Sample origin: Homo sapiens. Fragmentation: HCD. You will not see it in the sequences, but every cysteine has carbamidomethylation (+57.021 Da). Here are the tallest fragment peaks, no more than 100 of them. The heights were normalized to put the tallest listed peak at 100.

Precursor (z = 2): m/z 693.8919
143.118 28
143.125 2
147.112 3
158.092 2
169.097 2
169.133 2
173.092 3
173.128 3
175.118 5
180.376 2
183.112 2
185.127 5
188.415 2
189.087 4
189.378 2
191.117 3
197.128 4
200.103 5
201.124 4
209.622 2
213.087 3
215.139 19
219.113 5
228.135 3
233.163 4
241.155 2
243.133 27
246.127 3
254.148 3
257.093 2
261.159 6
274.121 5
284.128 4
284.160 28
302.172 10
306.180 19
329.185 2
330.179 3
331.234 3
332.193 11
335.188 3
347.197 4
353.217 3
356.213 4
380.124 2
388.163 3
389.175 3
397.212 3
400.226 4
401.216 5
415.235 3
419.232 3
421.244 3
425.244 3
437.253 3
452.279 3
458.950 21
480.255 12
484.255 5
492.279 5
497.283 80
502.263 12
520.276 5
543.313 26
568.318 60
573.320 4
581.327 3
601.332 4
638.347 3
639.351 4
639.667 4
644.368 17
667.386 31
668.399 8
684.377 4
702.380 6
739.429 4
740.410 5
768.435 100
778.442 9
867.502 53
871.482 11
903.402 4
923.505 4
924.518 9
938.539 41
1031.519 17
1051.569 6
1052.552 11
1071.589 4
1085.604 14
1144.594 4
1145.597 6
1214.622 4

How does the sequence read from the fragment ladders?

The precursor appears at m/z 693.8919 with charge 2+; its neutral mass is 1385.769 Da.

y ladder as read from the C-terminus, with water plus a proton (19.018) as the base:
y1 175.118: +156.100 = R
y ion 400.226: +225.108 = tentatively P + Q, order unknown
y ion 497.283: +97.057 = P
y ion 568.318: +71.035 = A
y ion 667.386: +99.068 = V
y ion 768.435: +101.049 = T
y ion 867.502: +99.067 = V
y ion 938.539: +71.037 = A
y ion 1085.604: +147.065 = F
Mass difference, last y ion to MH+: 301.17 = a gap, not read here

Take a proton (1.007) as the start and read the b series from the N-terminus:
b2 189.087: +188.080 = tentatively G + M, or S + T, order unknown
b3 302.172: +113.085 = L/I
b5 520.276: +218.104 = tentatively A + F, order unknown

So far the sequence reads [gap 188.080]LFAVTVAP[gap 225.108]R, with masses in place of the unread parts. Read L as L or I.

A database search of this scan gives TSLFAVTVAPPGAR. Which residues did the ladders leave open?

TS accounts for the 188.080 gap (calc. 188.080).
PGA accounts for the 225.108 gap (calc. 225.111).
The whole peptide comes to 1385.767 Da, against 1385.769 measured.

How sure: 99%
Interpreted peaks: y1 = 175.118, y4 = 400.226, y5 = 497.283, y6 = 568.318, y7 = 667.386, y8 = 768.435, y9 = 867.502, y10 = 938.539, y11 = 1085.604, y11++ = 543.313, b2 = 189.087, b3 = 302.172, b5 = 520.276, y1-NH3 = 158.092, y5-NH3 = 480.255, y9-H2O++ = 425.244, b3-H2O = 284.160, b5-H2O = 502.263, b6-H2O = 601.332, b7-H2O = 702.380, a5 = 492.279, int AP = 169.097, int SL-CO = 173.128, int SL-H2O = 183.112, int FA-CO = 191.117, int SL = 201.124, int FA = 219.113, int LF-CO = 233.163, int LF = 261.159